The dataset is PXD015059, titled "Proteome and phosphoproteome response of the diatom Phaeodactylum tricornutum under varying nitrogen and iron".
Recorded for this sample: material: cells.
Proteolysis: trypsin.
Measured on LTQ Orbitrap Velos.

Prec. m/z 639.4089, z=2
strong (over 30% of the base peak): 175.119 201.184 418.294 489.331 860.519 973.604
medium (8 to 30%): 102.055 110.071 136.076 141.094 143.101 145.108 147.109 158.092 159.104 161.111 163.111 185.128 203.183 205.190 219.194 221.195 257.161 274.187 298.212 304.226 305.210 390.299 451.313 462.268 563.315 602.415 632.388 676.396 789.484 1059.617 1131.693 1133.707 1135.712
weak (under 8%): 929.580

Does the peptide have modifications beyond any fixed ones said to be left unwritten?
Yes. Mods: an iTRAQ 8-plex tag on the N-terminus.

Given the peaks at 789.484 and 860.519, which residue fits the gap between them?
The residue matching the gap of 71.035 is alanine (A), residue mass 71.037.

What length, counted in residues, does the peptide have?
It contains 9 residues.

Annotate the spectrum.
- y(1)+ +R, 175.119
- y(2)+ +V, 274.187
- y(4)+ +ST, 462.268
- y(5)+ +T, 563.315
- y(6)+ +L, 676.396
- y(7)+ +L, 789.484
- y(8)+ +A, 860.519
- b(1)+ +[+304.2054]-I, 418.294
- b(2)+ +A, 489.331
- b(3)+ +L, 602.415
- y(1)-NH3+, 158.092
- y(2)-NH3+, 257.161
- a(1)+, 390.299
- AL internal, 185.128
- ALL internal, 298.212
- whole tag, 305.210

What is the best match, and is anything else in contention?
1. [+304.2054]-IALLTSTVR - near certain